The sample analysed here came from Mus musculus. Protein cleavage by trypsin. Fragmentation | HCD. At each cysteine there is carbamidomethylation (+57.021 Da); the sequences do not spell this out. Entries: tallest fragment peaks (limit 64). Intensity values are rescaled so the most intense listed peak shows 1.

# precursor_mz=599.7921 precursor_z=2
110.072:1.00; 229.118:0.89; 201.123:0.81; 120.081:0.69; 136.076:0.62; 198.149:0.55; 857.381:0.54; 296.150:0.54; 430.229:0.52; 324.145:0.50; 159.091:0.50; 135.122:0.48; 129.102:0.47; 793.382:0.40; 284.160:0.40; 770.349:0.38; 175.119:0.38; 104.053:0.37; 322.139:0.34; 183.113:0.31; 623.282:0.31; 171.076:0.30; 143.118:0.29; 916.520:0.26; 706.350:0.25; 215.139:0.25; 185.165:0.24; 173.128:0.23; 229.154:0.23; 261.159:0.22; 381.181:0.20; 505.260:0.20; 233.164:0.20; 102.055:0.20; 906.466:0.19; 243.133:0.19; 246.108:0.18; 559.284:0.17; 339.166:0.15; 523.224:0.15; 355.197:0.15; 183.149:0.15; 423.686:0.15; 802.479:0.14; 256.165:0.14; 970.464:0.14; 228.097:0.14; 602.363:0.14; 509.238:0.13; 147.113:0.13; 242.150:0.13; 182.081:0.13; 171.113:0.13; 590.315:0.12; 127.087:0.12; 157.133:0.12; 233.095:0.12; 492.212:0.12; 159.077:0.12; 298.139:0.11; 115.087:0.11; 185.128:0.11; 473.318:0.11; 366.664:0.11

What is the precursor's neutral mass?
Mass (neutral) 1197.570 Da, computed as (m/z − 1.00728) × 2.

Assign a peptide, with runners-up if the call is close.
{"LDLSFNQM[Oxidation]SK": "very strong"}

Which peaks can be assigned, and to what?
104.053 Imm-M
120.081 Imm-F
129.102 y1-H2O
147.113 y1
201.123 a2
229.118 b2
381.181 y3
492.212 y4-NH3
509.238 y4
559.284 y5-CH4SO
623.282 y5
706.350 y6-CH4SO
770.349 y6
793.382 y7-CH4SO
857.381 y7
906.466 y8-CH4SO
970.464 y8